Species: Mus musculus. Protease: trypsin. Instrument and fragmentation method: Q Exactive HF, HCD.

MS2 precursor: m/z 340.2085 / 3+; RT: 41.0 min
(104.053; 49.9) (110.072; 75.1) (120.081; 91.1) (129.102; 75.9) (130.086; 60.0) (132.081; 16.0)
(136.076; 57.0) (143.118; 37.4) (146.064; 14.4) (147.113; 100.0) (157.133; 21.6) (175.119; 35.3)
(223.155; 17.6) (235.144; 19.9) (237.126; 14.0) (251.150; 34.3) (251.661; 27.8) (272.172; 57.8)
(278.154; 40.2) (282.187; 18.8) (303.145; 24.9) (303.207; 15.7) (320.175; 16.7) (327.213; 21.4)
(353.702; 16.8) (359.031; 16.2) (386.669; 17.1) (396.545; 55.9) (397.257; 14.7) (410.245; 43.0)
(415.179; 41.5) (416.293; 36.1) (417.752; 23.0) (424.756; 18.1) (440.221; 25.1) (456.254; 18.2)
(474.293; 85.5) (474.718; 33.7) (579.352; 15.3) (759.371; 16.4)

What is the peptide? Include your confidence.
AVRVTTLMK - strong

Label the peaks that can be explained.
{"104.053": "M immonium", "129.102": "y1-H2O", "130.086": "y1-NH3", "143.118": "a2", "147.113": "y1", "278.154": "y2", "327.213": "b3", "424.756": "y7++", "474.293": "y8++"}

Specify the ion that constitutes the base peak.
The ion y1 accounts for m/z 147.113: the last residue (K), charge 1+.

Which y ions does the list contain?
y1, y2, y7 and y8.

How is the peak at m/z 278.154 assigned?
The peak at m/z 278.154 is the ion y2, which here means the last 2 residues (MK), charge 1+.